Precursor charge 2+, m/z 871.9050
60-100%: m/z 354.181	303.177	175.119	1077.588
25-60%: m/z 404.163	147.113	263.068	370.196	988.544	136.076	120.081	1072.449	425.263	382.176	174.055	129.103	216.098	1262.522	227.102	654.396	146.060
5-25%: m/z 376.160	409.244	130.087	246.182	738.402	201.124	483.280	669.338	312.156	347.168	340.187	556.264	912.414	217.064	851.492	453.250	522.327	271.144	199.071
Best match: C(pyrocam)FIM(ox)DPELTDLYVK - more likely than not
Measured neutral mass: 1741.795 Da
Labelled peaks:
y1	147.113
y2	246.182
y3	409.244
y4	522.327
y6	738.402
y7	851.492
y9	1077.588
b3	404.163
y1-H2O	129.103
y1-NH3	130.087
int(PEL)	340.187
int(PELTD)	556.264
immonium F	120.081
immonium Y	136.076

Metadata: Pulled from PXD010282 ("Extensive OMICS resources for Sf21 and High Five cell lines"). Species listed for the study: Spodoptera frugiperda and Trichoplusia ni. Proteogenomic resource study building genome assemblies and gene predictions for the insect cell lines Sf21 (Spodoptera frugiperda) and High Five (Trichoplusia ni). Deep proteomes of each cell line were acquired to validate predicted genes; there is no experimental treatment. The sample: strain: Sf21; material: cells; extract: tryptic peptides, high pH reversed-phase prefractionated; method: MaxQuant Andromeda peak list, HCD FTMS. Enzyme: trypsin. These are deconvoluted peaks, so an ion of higher charge, the precursor included, can appear at its 1+ m/z.